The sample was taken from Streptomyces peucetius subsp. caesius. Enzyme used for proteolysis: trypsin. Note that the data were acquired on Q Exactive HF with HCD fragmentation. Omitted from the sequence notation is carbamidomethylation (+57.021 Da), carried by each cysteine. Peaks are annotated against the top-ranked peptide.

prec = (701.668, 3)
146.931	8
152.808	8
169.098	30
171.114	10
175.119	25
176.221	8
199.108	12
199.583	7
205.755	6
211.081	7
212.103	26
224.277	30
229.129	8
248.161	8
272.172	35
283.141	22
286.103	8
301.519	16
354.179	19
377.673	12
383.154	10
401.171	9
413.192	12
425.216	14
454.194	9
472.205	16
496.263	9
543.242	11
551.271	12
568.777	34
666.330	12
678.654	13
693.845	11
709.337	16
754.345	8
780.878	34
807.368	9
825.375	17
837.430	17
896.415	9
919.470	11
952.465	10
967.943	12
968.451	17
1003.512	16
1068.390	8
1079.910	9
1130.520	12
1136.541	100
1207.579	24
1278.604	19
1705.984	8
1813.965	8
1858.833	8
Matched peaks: y5 at 551.271; y7 at 709.337; y8 at 837.430; y9 at 952.465; y11 at 1136.541; y11²⁺ at 568.777; y12 at 1207.579; y13 at 1278.604; y16²⁺ at 780.878; y20²⁺ at 967.943; b2 at 169.098; b5 at 472.205; b6 at 543.242; b8 at 754.345; b9 at 825.375; b10 at 896.415; y14-H2O²⁺ at 666.330; b5-H2O at 454.194; b9-H2O at 807.368; int PT-CO at 171.114; int PT at 199.108; int PN at 212.103; int APN at 283.141; int APNA at 354.179; int PTSD at 401.171; int PNAAA at 425.216; y20²⁺ isotope at 968.451
Peptide call: APTSDAPNAAAPSDKGTTSTDK
Confidence in the match: 0.98
PTMs: none; Elemental formula: C85H139N25O37; Share of listed intensity explained: 62%; Backbone bonds with an ion: 11 of 21; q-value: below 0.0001; Neutral mass: 2101.982 Da